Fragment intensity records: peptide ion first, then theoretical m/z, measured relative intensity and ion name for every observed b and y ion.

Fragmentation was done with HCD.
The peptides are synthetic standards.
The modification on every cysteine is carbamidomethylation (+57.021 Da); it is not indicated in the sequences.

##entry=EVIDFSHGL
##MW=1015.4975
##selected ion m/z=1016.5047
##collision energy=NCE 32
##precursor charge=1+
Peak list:
675.310: 23 "y6"
560.283: 16 "y5"
413.214: 36 "y4"
326.182: 100 "y3"
229.118: 32 "b2"

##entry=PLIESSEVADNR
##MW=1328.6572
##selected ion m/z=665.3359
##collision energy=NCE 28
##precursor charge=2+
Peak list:
1232.612: 13 "y11"
1119.528: 74 "y10"
1041.510: 8 "b10"
1006.444: 75 "y9"
926.483: 3 "b9"
877.401: 56 "y8"
855.446: 8 "b8"
790.369: 27 "y7"
756.377: 9 "b7"
703.337: 9 "y6"
627.335: 4 "b6"
616.810: 3 "y11^2"
574.294: 15 "y5"
560.267: 7 "y10^2"
540.303: 9 "b5"
475.226: 17 "y4"
453.271: 30 "b4"
404.189: 7 "y3"
324.228: 31 "b3"
289.162: 39 "y2"
211.144: 100 "b2"
175.119: 9 "y1"

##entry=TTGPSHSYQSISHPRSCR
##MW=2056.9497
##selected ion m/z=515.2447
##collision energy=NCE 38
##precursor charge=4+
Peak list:
899.924: 1 "y15^2"
899.426: 2 "y7"
851.397: 27 "y14^2"
812.394: 1 "y6"
807.881: 23 "y13^2"
740.844: 5 "b14^2"
739.352: 100 "y12^2"
695.836: 48 "y11^2"
675.336: 6 "y5"
652.975: 5 "y17^3"
619.292: 30 "y16^3"
614.304: 34 "y10^2"
600.285: 9 "y15^3"
567.934: 5 "y14^3"
550.275: 39 "y9^2"
538.923: 20 "y13^3"
506.759: 13 "y8^2"
450.217: 15 "y7^2"
422.182: 6 "y3"
406.701: 6 "y6^2"
338.175: 7 "y8^3"
338.171: 7 "y5^2"
203.103: 15 "b2"

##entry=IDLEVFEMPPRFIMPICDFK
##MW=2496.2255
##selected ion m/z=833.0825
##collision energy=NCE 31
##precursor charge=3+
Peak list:
1520.775: 10 "y12"
1423.723: 1 "y11"
1192.578: 14 "y19^2"
1171.570: 2 "b10"
1170.569: 2 "y9"
1135.065: 17 "y18^2"
1078.522: 26 "y17^2"
1023.500: 2 "y8"
1014.001: 51 "y16^2"
964.467: 100 "y15^2"
910.416: 13 "y7"
890.933: 31 "y14^2"
846.424: 1 "b7"
826.411: 37 "y13^2"
779.376: 38 "y6"
760.891: 84 "y12^2"
737.874: 1 "b12^2"
712.365: 6 "y11^2"
682.323: 2 "y5"
663.839: 1 "y10^2"
570.313: 6 "b5"
569.239: 29 "y4"
471.245: 28 "b4"
409.208: 12 "y3"
342.202: 38 "b3"
294.181: 59 "y2"
229.118: 68 "b2"
147.113: 18 "y1"

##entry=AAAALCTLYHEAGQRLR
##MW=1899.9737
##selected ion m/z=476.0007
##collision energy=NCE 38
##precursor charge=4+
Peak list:
1129.586: 5 "y9"
966.523: 7 "y8"
844.438: 7 "y14^2"
829.464: 10 "y7"
808.920: 20 "y13^2"
752.378: 96 "y12^2"
700.421: 22 "y6"
672.363: 84 "y11^2"
629.384: 8 "y5"
621.839: 56 "y10^2"
565.297: 66 "y9^2"
501.921: 3 "y12^3"
483.765: 56 "y8^2"
444.304: 2 "y3"
415.236: 12 "y7^2"
377.200: 2 "y9^3"
350.714: 18 "y6^2"
322.846: 5 "y8^3"
315.196: 2 "y5^2"
288.203: 12 "y2"
285.156: 3 "b4"
234.145: 1 "y6^3"
214.119: 33 "b3"
175.119: 35 "y1"
143.081: 100 "b2"

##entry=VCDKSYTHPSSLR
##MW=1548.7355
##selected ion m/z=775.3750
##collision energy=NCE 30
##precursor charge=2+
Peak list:
1290.644: 42 "y11"
1047.522: 47 "y9"
991.430: 28 "b8"
960.490: 35 "y8"
797.426: 51 "y7"
725.841: 47 "y12^2"
696.379: 43 "y6"
645.826: 31 "y11^2"
588.312: 59 "y10^2"
559.320: 100 "y5"
260.106: 27 "b2"
175.119: 30 "y1"

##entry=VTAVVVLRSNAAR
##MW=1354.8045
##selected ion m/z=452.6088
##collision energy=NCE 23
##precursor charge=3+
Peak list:
628.875: 46 "y12^2"
578.352: 100 "y11^2"
542.833: 21 "y10^2"
518.268: 1 "y5"
493.299: 25 "y9^2"
470.297: 1 "b5"
443.764: 8 "y8^2"
419.779: 1 "b8^2"
394.230: 2 "y7^2"
371.229: 2 "b4"
337.688: 1 "y6^2"
272.160: 2 "b3"
201.123: 16 "b2"
175.119: 1 "y1"

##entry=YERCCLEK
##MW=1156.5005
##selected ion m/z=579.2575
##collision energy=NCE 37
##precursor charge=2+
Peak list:
1011.402: 85 "b7"
994.444: 11 "y7"
882.360: 56 "b6"
865.402: 15 "y6"
769.276: 100 "b5"
709.301: 3 "y5"
609.245: 21 "b4"
549.270: 2 "y4"
497.726: 6 "y7^2"
449.214: 15 "b3"
441.683: 3 "b6^2"
433.205: 11 "y6^2"
389.239: 8 "y3"
385.141: 20 "b5^2"
293.113: 13 "b2"
276.155: 27 "y2"
147.113: 78 "y1"

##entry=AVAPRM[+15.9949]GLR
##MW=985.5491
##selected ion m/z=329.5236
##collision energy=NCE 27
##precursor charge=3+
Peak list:
642.339: 5 "b6"
458.263: 22 "y8^2"
408.729: 100 "y7^2"
373.211: 24 "y6^2"
345.224: 5 "y3"
324.684: 5 "y5^2"
175.119: 55 "y1"
171.113: 27 "b2"

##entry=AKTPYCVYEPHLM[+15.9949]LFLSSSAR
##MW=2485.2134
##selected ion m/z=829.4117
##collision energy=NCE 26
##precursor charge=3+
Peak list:
1666.826: 3 "y14"
1503.762: 2 "y13"
1374.720: 12 "y12"
1346.620: 1 "b11"
1277.667: 1 "y11"
1156.558: 2 "b20^2"
1144.048: 29 "y19^2"
1140.608: 7 "y10"
1121.040: 1 "b19^2"
1112.508: 19 "b9"
1093.524: 100 "y18^2"
1044.998: 10 "y17^2"
1027.524: 9 "y9"
963.466: 20 "y16^2"
933.950: 1 "b15^2"
883.451: 10 "y15^2"
880.489: 7 "y8"
860.415: 3 "b14^2"
833.917: 14 "y14^2"
820.402: 1 "b7"
803.873: 4 "b13^2"
767.405: 8 "y7"
752.385: 3 "y13^2"
730.356: 3 "b12^2"
721.334: 1 "b6"
687.864: 90 "y12^2"
673.814: 6 "b11^2"
639.337: 4 "y11^2"
620.336: 5 "y6"
570.808: 2 "y10^2"
507.252: 7 "y5"
420.220: 3 "y4"
301.187: 38 "b3"
200.139: 62 "b2"
175.119: 8 "y1"

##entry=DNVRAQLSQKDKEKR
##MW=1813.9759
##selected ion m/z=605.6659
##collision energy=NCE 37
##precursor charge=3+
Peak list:
1018.564: 20 "y8"
1012.517: 29 "b9"
931.532: 26 "y7"
884.458: 32 "b8"
820.939: 14 "b14^2"
803.473: 52 "y6"
797.426: 34 "b7"
793.460: 10 "y13^2"
756.892: 19 "b13^2"
743.926: 12 "y12^2"
692.371: 8 "b12^2"
684.342: 77 "b6"
675.378: 100 "y5"
665.875: 11 "y11^2"
628.323: 28 "b11^2"
566.328: 6 "y9^2"
560.352: 69 "y4"
556.284: 14 "b5"
509.786: 16 "y8^2"
485.247: 13 "b4"
442.733: 7 "b8^2"
432.257: 20 "y3"
402.240: 29 "y6^2"
342.675: 12 "b6^2"
338.193: 8 "y5^2"
303.214: 73 "y2"
280.679: 7 "y4^2"
230.077: 33 "b2"
175.119: 71 "y1"

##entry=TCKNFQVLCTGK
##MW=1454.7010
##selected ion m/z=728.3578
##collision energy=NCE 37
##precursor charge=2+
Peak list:
1194.630: 15 "y10"
1066.535: 44 "y9"
991.503: 9 "b8"
952.492: 36 "y8"
805.424: 25 "y7"
677.365: 36 "y6"
651.292: 9 "b5"
597.819: 12 "y10^2"
578.297: 82 "y5"
504.223: 23 "b4"
465.213: 100 "y4"
390.181: 43 "b3"
390.179: 43 "b6^2"
305.182: 69 "y3"
262.086: 59 "b2"
204.134: 63 "y2"
147.113: 42 "y1"